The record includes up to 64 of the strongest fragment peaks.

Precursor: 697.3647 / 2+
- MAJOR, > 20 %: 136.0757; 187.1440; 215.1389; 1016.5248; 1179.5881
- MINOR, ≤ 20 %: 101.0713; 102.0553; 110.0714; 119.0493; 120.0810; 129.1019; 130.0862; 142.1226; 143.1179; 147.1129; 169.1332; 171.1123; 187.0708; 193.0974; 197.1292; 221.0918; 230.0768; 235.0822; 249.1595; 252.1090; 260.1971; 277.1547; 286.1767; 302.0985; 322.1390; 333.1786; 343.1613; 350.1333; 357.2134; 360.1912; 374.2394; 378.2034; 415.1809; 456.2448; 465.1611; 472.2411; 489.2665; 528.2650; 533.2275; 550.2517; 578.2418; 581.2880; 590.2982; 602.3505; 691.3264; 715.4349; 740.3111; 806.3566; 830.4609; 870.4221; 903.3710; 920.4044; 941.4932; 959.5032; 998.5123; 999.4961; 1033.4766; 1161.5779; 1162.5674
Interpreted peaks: y1 +K = 147.1129, y2 +L = 260.1971, y3 +N = 374.2394, y4 +D = 489.2665, y5 +I = 602.3505, y6 +L = 715.4349, y7 +D = 830.4609, y8 +E = 959.5032, y9 +G = 1016.5248, y10 +Y = 1179.5881, y10^2+ = 590.2982, b2 +TL = 215.1389, b3 +Y = 378.2034, y1-H2O = 129.1019, y1-NH3 = 130.0862, y3-NH3 = 357.2134, y4-NH3 = 472.2411, y8-H2O = 941.4932, y9-H2O = 998.5123, y9-NH3 = 999.4961, y10-H2O = 1161.5779, y10-NH3 = 1162.5674, y10-H2O^2+ = 581.2880, b2-H2O = 197.1292, b3-H2O = 360.1912, a2 = 187.1440, internal GE = 187.0708, internal YG-CO = 193.0974, internal YG = 221.0918, internal DN = 230.0768, internal LY-CO = 249.1595, internal LY = 277.1547, internal GED = 302.0985, internal IDN = 343.1613, internal YGE = 350.1333, internal GEDL = 415.1809, internal LIDN = 456.2448, internal YGED = 465.1611, immonium E = 102.0553, immonium Y = 136.0757
Call: TLYGEDLIDNLK, probability 99%
PTMs: none | Chemical formula: C62H100N14O22 | Error: +0.9 ppm | Bond coverage: 10 of 11 | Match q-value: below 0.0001 | Observed mass: 1392.715 Da | Order not shown by the fragments: T1-L2

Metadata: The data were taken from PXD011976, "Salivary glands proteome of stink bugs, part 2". Organism(s): Nezara viridula. Salivary glands from four mature females dissected, crushed and sonicated in extraction buffer; reduced, alkylated, cleaned up with a 2D Clean-Up Kit, digested in solution with trypsin; LC-MS/MS on Q Exactive Plus, positive ion mode. The sample: material: salivary glands; sex and stage: mature female; extract: soluble protein extract, trypsin digest. The proteins were cleaved with trypsin. Acquisition instrument: Q Exactive Plus.